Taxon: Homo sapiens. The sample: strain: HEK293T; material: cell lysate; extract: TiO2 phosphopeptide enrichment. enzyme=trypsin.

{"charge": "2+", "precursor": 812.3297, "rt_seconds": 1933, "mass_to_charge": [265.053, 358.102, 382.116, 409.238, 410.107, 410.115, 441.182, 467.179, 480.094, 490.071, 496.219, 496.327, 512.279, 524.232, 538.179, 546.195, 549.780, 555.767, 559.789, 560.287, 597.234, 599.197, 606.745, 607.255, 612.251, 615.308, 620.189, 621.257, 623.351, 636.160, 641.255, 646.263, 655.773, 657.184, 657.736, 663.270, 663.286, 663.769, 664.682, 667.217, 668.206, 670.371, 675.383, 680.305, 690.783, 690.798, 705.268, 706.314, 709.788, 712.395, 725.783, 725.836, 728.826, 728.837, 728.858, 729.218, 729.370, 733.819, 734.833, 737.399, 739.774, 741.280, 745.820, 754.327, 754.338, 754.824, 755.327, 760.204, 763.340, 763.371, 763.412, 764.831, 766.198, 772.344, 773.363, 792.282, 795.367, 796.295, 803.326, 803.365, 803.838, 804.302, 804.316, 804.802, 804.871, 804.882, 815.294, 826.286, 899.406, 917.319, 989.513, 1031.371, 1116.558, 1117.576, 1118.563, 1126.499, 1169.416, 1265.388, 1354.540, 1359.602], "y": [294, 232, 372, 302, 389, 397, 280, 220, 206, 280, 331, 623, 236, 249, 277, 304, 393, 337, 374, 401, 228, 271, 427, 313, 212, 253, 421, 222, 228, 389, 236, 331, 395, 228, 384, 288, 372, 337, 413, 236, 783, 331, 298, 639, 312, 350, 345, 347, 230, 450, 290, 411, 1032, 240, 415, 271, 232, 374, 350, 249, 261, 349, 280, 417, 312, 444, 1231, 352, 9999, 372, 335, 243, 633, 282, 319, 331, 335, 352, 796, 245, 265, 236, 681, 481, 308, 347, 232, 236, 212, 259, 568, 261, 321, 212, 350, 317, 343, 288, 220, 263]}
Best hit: S(ph)PY(ph)QEFTDHLVK (99%)
Modified residues: phosphorylation on S1 and phosphorylation on Y3 | Elemental formula: C67H100N16O27P2 | Error: +1.8 ppm | Share of listed intensity explained: 36% | Bonds covered: 6 of 11 | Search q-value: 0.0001 | Order not fixed by the main ion series: Q4-F6, T7-D8, L10-K12
Peak annotations: 496.33 y4, 712.40 y6, 1116.56 y9, 1359.60 y10, 680.31 y10^2, 728.83 y11^2, 1265.39 b9, 549.78 y9-H2O^2, 410.11 b3-H3PO4, 490.07 b3-H2O, 538.18 b4-H3PO4, 667.22 b5-H3PO4, 480.09 a3, 763.34 prec-H3PO4^2, 803.33 prec-H2O^2